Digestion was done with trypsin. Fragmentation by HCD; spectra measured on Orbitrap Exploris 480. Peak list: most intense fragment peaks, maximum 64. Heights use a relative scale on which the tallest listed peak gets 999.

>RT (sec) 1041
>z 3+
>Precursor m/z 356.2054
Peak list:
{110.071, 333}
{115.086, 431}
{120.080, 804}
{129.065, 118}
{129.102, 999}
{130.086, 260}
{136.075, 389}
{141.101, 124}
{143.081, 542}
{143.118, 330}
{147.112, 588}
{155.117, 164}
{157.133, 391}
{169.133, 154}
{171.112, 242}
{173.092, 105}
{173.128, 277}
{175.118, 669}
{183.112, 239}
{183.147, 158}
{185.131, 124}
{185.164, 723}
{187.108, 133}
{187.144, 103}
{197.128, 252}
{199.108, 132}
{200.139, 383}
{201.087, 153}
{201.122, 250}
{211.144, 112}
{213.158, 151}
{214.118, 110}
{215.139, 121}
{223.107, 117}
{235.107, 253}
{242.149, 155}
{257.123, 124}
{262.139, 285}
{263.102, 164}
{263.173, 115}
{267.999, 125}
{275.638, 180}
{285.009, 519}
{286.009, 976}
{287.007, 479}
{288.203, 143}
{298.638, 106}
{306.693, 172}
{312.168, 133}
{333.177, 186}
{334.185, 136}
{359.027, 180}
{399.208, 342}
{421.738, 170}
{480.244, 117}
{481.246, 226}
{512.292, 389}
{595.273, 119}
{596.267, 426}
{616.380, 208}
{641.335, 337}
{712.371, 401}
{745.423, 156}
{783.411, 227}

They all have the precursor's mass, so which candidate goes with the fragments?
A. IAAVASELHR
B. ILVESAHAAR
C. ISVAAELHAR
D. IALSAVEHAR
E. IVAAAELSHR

E fits best. Number of matched b and y ions: 4 for A, 1 for B, 2 for C, 2 for D and 7 for E.

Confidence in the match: 99%
Fragment assignments:
110.071 → immonium H
175.118 → y1
185.164 → a2
213.158 → b2
214.118 → internal AAA
242.149 → internal VAA
312.168 → y5-H2O++
399.208 → y3
512.292 → y4
641.335 → y5
712.371 → y6
783.411 → y7